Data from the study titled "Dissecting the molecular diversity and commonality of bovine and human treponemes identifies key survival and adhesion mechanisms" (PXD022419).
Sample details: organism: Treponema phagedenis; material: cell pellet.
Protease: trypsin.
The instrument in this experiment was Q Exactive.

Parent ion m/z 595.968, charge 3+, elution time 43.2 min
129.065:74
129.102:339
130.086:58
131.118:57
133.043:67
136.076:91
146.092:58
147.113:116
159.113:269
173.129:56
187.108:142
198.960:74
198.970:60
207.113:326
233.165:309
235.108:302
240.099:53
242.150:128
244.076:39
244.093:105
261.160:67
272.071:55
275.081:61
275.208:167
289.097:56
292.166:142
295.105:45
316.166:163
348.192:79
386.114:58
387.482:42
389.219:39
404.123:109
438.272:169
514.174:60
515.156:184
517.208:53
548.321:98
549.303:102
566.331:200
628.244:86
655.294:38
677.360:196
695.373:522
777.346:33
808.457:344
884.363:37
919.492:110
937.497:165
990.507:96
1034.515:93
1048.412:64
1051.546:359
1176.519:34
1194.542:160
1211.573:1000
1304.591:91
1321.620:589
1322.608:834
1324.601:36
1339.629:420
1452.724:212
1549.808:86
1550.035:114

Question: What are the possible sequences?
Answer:
  VSFIQC(+57.02)NEIEQYKK, probability 99%

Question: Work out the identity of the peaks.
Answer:
  1211.573 y9
  1322.608 y10-NH3
  1321.620 y10-H2O
  695.373 y5
  1339.629 y10
  1051.546 y8
  808.457 y6
  129.102 y1-H2O
  207.113 SF-CO internal
  233.165 FI-CO internal
  235.108 SF internal
  159.113 a2
  1452.724 y11
  566.331 y4
  677.360 y5-H2O
  438.272 y3
  275.208 y2
  937.497 y7
  316.166 b3-H2O
  1194.542 y9-NH3
  292.166 YK internal
  187.108 b2
  242.150 IQ internal
  147.113 y1
  919.492 y7-H2O
  404.123 C(+57.02)NE internal
  244.093 NE internal
  549.303 y4-NH3
  548.321 y4-H2O
  1034.515 y8-NH3
  136.076 Imm-Y
  348.192 y5++
  133.043 Imm-C(cam)
  261.160 FI internal
  275.081 C(+57.02)N internal
  386.114 C(+57.02)NE-H2O internal
  130.086 y1-NH3
  289.097 QC(+57.02) internal
  517.208 C(+57.02)NEI internal
  389.219 FIQ internal

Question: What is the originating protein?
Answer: Pyridine nucleotide-disulfide oxidoreductase (FUT82_17000, A0A0B7GSM5, Treponema phagedenis), residues 446 to 459.

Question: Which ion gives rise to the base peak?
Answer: That's y9 at m/z 1211.573, in other words the last 9 residues (CNEIEQYKK), charge 1+.

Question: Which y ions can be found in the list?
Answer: y1, y2, y3, y4, y5, y6, y7, y8, y9, y10 and y11.